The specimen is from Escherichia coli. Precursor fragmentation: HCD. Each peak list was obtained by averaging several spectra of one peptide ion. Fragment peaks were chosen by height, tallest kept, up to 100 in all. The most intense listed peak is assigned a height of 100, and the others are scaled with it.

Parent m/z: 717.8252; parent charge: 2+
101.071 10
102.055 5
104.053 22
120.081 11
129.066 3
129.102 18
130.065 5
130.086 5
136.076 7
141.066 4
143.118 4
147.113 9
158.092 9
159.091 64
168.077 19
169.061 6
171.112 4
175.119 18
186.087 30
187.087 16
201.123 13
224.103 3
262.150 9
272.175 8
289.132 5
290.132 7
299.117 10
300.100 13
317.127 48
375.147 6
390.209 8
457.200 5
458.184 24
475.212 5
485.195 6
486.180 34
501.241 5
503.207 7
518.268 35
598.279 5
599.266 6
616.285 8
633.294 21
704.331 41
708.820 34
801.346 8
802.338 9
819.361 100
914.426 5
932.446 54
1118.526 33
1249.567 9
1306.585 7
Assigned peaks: {"y7": 819.36, "immonium W": 159.09, "y8": 932.45, "b3": 317.13, "y6": 704.33, "y4": 518.27, "parent-H2O^2": 708.82, "b4-NH3": 486.18, "y9": 1118.53, "b2": 186.09, "immonium M": 104.05, "y5": 633.29, "b2-H2O": 168.08, "y1": 175.12, "b3-NH3": 300.10, "a1": 101.07, "b3-H2O": 299.12, "y10": 1249.57, "y2": 262.15, "a2": 158.09, "y7-H2O": 801.35, "b5": 616.29, "y3": 390.21, "y11": 1306.59, "b4": 503.21, "b5-NH3": 599.27, "b4-H2O": 485.20, "b2-NH3": 169.06, "int GMW": 375.15, "b5-H2O": 598.28, "y8-H2O": 914.43, "a3": 289.13, "a4": 475.21, "y4-NH3": 501.24}
Rank 1: QGMWLN[Deamidated]ADQQSR
Estimated probability: 99%
Chemical formula: C59H91N19O21S
From protein: Aerobic glycerol-3-phosphate dehydrogenase (glpD, P13035)
Position in protein: 473-484
Species: Escherichia coli
Order not fixed by the main ion series: none